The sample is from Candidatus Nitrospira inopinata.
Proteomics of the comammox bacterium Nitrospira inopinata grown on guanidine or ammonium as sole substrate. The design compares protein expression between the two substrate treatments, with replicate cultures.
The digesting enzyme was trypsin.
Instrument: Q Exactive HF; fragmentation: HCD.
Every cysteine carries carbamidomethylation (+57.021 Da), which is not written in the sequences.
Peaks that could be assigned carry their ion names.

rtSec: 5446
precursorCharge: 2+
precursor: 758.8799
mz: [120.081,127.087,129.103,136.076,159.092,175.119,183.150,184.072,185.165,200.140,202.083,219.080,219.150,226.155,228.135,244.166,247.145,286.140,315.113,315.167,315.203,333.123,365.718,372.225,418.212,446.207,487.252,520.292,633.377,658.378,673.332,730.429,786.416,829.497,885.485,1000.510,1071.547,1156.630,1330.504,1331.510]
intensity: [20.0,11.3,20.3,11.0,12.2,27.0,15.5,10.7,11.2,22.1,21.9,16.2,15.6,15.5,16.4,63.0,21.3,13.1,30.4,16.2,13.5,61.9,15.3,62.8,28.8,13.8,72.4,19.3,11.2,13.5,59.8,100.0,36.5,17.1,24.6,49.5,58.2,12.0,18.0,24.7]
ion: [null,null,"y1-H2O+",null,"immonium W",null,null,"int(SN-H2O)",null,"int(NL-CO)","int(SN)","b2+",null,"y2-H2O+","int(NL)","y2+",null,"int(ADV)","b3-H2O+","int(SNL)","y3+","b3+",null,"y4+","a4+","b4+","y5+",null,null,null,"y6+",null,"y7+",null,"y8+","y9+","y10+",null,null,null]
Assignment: MSNLADVIWN[Deamidated]GAPK (0.99)
Monoisotopic mass: 1515.7392 Da
Intensity explained: 67%
Backbone bonds with an ion: 11 of 13
Neutral mass: 1515.745 Da
Residues whose order the peaks leave open: M1-S2, P13-K14